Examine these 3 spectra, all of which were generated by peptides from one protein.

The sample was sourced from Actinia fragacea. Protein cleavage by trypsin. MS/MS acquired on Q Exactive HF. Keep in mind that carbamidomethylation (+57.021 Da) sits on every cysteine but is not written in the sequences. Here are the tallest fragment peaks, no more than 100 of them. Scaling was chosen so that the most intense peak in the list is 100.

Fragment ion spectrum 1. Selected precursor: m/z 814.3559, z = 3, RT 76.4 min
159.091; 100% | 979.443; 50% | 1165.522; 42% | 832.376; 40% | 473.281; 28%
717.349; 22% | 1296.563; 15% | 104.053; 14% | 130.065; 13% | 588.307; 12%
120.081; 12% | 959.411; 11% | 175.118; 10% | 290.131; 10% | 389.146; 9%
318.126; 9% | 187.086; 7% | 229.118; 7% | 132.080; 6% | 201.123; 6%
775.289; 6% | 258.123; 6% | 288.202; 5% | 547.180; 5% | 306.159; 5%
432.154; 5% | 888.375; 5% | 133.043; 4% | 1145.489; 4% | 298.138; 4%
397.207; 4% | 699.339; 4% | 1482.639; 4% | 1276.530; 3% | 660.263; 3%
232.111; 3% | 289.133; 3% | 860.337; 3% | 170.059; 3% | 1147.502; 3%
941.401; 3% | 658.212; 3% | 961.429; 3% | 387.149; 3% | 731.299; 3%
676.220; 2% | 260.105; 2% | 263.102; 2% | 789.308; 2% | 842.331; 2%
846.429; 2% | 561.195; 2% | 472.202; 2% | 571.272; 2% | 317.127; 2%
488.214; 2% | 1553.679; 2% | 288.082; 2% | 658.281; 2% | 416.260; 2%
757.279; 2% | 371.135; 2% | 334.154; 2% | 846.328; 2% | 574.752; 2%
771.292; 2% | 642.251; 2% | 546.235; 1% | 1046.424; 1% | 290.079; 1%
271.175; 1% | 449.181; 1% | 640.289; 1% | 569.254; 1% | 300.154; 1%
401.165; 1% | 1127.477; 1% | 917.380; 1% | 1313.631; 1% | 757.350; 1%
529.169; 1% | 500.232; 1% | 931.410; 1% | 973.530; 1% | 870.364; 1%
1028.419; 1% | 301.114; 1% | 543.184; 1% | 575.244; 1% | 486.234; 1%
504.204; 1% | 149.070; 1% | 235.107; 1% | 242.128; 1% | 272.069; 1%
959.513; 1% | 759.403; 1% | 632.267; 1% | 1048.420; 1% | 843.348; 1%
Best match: VECVGDDIAWMWFDEDGQLR
Confidence: 99%
Peaks accounted for: 104.05: immonium M | 120.08: immonium F | 133.04: immonium C(cam) | 159.09: immonium W | 175.12: y1 | 201.12: a2 | 229.12: b2 | 232.11: int CV-CO | 235.11: int FD-CO | 258.12: int AW | 260.11: int CV | 263.10: int FD | 271.18: y2-NH3 | 272.07: int EC-H2O | 288.08: int GDD | 288.20: y2 | 290.08: int EC | 290.13: int WM-CO | 300.15: int DIA | 301.11: int DGQ | 306.16: int WF-CO | 317.13: int CVG | 318.13: int WM | 334.15: int WF | 371.14: b3-H2O | 387.15: int VGDD | 389.15: b3 | 401.17: int GDDI | 416.26: y3 | 432.15: int CVGD | 449.18: int WFD | 473.28: y4 | 486.23: int DIAW | 488.21: b4 | 504.20: int WMW | 574.75: y9-NH3^2 | 575.24: int AWMW | 588.31: y5 | 632.27: a6 | 642.25: b6-H2O | 660.26: b6 | 699.34: y6-H2O | 717.35: y6 | 757.28: b7-H2O | 775.29: b7 | 832.38: y7 | 870.36: b8-H2O | 888.38: b8 | 931.41: a9 | 941.40: b9-H2O | 959.41: b9 | 961.43: y8-H2O | 979.44: y8 | 1127.48: b10-H2O | 1145.49: b10 | 1147.50: y9-H2O | 1165.52: y9 | 1276.53: b11 | 1296.56: y10 | 1482.64: y11 | 1553.68: y12

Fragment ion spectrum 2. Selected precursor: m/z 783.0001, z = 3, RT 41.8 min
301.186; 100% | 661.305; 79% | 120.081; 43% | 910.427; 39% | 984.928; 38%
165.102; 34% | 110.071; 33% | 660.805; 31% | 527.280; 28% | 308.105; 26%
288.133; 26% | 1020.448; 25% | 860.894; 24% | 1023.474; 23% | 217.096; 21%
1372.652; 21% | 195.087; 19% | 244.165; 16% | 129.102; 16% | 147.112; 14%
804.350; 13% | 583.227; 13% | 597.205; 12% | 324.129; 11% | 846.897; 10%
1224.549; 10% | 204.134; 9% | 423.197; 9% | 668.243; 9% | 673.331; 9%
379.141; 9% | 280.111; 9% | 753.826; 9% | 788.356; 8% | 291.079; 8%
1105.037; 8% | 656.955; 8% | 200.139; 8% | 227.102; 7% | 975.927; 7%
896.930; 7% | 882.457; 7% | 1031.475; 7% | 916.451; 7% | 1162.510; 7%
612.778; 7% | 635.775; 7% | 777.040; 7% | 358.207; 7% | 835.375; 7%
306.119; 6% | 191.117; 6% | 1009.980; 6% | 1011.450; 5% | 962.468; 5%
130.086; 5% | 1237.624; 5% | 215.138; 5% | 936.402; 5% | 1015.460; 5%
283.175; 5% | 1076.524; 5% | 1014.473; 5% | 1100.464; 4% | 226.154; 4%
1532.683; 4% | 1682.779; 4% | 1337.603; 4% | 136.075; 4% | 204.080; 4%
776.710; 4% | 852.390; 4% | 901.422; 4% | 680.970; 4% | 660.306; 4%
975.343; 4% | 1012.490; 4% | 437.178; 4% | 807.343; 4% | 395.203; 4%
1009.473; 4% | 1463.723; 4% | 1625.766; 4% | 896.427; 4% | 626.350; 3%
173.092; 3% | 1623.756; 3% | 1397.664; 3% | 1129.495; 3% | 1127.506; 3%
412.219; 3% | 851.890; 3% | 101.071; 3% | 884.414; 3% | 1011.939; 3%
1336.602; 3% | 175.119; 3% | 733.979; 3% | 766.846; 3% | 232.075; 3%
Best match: FCAPSDHCPIMDKDWENPK
Confidence: 99%
Peaks accounted for: 110.07: immonium H | 120.08: immonium F | 129.10: y1-H2O | 130.09: y1-NH3 | 147.11: y1 | 226.15: y2-H2O | 244.17: y2 | 280.11: a2 | 308.11: b2 | 358.21: y3 | 379.14: b3 | 437.18: int PSDH | 597.21: int PSDHC | 656.96: y16^3 | 673.33: y5 | 733.98: y18^3 | 766.85: y12^2 | 788.36: y6 | 835.38: y13^2 | 916.45: y7 | 936.40: y15^2 | 975.34: b8 | 975.93: y16-H2O^2 | 984.93: y16^2 | 1011.45: y17-H2O^2 | 1011.94: y17-NH3^2 | 1020.45: y17^2 | 1031.48: y8 | 1100.46: y18^2 | 1162.51: y9 | 1372.65: y11 | 1532.68: y12

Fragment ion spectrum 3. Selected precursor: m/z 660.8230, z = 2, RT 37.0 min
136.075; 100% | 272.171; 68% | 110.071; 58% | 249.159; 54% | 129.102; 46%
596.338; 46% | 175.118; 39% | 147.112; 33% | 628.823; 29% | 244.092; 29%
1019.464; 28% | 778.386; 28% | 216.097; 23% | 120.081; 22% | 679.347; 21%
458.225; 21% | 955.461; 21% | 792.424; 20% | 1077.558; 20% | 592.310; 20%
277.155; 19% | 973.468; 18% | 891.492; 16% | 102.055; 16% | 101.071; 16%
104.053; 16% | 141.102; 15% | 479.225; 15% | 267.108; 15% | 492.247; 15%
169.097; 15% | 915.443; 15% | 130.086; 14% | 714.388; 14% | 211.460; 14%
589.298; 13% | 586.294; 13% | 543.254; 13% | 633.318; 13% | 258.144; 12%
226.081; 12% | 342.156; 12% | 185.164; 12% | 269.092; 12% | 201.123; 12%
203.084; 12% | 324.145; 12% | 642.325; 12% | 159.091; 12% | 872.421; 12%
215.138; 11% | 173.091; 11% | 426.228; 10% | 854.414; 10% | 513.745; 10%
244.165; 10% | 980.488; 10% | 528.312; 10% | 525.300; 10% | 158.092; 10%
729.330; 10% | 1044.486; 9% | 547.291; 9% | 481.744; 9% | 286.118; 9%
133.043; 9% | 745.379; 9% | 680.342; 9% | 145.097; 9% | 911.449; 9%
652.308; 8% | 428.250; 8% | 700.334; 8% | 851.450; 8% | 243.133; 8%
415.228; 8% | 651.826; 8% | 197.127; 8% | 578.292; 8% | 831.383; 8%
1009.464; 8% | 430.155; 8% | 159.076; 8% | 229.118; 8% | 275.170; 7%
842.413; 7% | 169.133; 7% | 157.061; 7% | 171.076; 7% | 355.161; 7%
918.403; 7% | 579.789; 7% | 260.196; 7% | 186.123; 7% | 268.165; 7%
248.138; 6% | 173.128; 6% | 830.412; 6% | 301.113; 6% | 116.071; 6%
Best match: YLEHWLGM[+15.9949]QK
Confidence: 99%
Peaks accounted for: 101.07: immonium Q | 102.06: immonium E | 104.05: immonium M | 110.07: immonium H | 129.10: y1-H2O | 130.09: y1-NH3 | 136.08: immonium Y | 147.11: y1 | 159.09: immonium W | 249.16: a2 | 258.14: y2-NH3 | 275.17: y2 | 277.16: b2 | 415.23: y4-CH4SO | 426.23: y7-CH4SO^2 | 458.23: y7^2 | 479.23: y4 | 513.75: y8-H2O^2 | 528.31: y5-CH4SO | 543.25: b4 | 592.31: y5 | 628.82: parent-CH4SO^2 | 652.31: parent-NH3^2 | 714.39: y6-CH4SO | 729.33: b5 | 778.39: y6 | 842.41: b6 | 851.45: y7-CH4SO | 915.44: y7 | 980.49: y8-CH4SO | 1044.49: y8

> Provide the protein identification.
phosphoenolpyruvate carboxykinase (GTP) (LOC116303070, A0A6P8IMW7, Actinia tenebrosa).

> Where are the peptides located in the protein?
VECVGDDIAWMWFDEDGQLR (328-347), FCAPSDHCPIMDKDWENPK (428-446), YLEHWLGMQK (515-524).

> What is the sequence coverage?
8%, that is 49 of 644 residues.